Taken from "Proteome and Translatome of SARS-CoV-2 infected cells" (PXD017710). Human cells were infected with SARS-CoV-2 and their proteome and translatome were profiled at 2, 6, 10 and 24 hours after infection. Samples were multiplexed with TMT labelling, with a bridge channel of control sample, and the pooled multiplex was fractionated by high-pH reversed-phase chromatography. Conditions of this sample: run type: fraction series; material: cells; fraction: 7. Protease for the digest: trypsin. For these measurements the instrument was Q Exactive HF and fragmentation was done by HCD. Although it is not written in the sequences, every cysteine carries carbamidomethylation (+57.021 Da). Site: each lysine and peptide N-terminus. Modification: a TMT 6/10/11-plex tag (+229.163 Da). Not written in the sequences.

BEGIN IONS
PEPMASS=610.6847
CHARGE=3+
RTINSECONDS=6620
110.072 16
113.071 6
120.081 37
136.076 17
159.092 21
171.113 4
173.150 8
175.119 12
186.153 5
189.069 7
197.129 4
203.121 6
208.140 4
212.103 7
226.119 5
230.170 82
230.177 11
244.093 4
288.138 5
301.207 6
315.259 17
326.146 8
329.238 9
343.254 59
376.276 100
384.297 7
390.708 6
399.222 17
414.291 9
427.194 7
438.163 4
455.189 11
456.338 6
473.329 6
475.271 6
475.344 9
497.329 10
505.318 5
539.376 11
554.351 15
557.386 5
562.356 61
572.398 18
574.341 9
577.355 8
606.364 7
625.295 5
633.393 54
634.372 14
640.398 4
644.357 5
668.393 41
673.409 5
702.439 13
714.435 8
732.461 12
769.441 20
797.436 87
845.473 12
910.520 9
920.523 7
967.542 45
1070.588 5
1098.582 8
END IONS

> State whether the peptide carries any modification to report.
Negative.

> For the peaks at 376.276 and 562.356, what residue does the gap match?
The interval measures 186.080 and matches tryptophan (W), residue mass 186.079.

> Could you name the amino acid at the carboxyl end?
Lysine (K).

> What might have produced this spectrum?
LPGGNEIGMVAWK
Posterior probability: 99%

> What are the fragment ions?
- immonium W, 159.09
- internal IG, 171.11
- internal GM, 189.07
- internal PGG, 212.10
- whole tag, 230.17
- internal NE, 244.09
- internal GMV, 288.14
- a1, 315.26
- internal PGGN, 326.15
- b1, 343.25
- y1, 376.28
- internal PGGNE, 455.19
- b3, 497.33
- b4, 554.35
- y2, 562.36
- y3, 633.39
- a5, 640.40
- b5, 668.39
- y4, 732.46
- a6, 769.44
- b6, 797.44
- b7, 910.52
- y6, 920.52
- b8, 967.54
- a9, 1070.59
- b9, 1098.58